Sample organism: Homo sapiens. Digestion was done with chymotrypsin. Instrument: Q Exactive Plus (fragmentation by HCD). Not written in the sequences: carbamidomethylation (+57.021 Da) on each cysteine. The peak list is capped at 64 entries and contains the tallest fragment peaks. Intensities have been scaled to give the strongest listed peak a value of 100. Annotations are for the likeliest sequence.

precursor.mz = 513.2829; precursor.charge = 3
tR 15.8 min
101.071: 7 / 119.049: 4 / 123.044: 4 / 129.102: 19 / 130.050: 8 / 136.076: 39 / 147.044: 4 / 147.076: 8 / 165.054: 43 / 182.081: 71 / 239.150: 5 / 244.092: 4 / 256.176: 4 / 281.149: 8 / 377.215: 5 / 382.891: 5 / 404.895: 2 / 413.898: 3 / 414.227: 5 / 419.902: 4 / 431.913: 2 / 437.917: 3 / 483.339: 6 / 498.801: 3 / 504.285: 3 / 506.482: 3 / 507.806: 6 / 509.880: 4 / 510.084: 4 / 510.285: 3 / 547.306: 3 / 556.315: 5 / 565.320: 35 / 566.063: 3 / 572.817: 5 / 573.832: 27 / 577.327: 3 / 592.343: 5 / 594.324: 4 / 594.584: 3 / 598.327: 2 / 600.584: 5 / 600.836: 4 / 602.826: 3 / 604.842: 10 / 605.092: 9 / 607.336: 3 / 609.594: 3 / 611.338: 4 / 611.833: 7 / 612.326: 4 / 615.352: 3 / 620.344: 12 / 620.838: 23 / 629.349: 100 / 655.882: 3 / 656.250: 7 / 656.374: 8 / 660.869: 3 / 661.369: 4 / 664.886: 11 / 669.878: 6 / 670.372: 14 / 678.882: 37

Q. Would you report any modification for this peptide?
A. None.

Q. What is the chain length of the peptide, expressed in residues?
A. Its length is 13 residues.

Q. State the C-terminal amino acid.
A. Y, tyrosine.

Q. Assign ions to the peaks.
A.
629.349: b11^2
182.081: y1
136.076: immonium Y
678.882: b12^2
565.320: b10^2
620.838: b11-17^2
670.372: b12-17^2
620.344: b11-18^2
281.149: y2
101.071: immonium Q
483.339: b4
669.878: b12-18^2
507.806: b9^2
556.315: b10-18^2
239.150: b2-17
244.092: internal DQ
256.176: b2
498.801: b9-18^2

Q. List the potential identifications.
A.
1. VRVKKNSTTDQVY	0.99

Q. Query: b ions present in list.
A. b2, b4, b9, b10, b11 and b12.

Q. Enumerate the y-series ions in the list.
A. y1 and y2.